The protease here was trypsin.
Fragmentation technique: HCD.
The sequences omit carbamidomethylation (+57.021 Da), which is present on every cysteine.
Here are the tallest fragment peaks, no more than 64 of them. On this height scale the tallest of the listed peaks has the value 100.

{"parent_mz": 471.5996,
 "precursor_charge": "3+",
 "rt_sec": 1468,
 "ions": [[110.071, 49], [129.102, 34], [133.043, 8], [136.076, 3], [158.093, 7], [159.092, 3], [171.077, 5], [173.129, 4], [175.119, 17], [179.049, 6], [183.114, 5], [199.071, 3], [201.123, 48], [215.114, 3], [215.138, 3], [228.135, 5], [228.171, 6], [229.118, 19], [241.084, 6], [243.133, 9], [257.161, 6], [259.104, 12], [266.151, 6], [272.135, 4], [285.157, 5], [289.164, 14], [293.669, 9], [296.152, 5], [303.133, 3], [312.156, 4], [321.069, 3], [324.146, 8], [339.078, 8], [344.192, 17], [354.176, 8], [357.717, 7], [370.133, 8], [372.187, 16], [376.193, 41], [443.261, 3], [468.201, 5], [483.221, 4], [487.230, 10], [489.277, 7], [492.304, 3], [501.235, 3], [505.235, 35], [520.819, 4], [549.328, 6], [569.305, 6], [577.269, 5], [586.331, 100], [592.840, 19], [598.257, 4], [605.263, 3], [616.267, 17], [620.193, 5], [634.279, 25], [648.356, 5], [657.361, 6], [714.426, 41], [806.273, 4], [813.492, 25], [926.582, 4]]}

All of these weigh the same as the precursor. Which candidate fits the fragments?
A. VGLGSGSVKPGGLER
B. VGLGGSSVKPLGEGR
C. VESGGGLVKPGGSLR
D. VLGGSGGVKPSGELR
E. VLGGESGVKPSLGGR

The answer is VESGGGLVKPGGSLR, option C.

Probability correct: 0.99
Marked peaks: 158.093 (y1-NH3) | 175.119 (y1) | 201.123 (a2) | 228.135 (int GGL) | 228.171 (int VK) | 229.118 (b2) | 259.104 (int SGGG) | 285.157 (y6-NH3^2) | 293.669 (y6^2) | 357.717 (y7^2) | 489.277 (y5) | 492.304 (y10^2) | 520.819 (y11^2) | 549.328 (y12^2) | 569.305 (y6-NH3) | 586.331 (y6) | 592.840 (y13^2) | 648.356 (y14-H2O^2) | 657.361 (y14^2) | 714.426 (y7) | 813.492 (y8) | 926.582 (y9)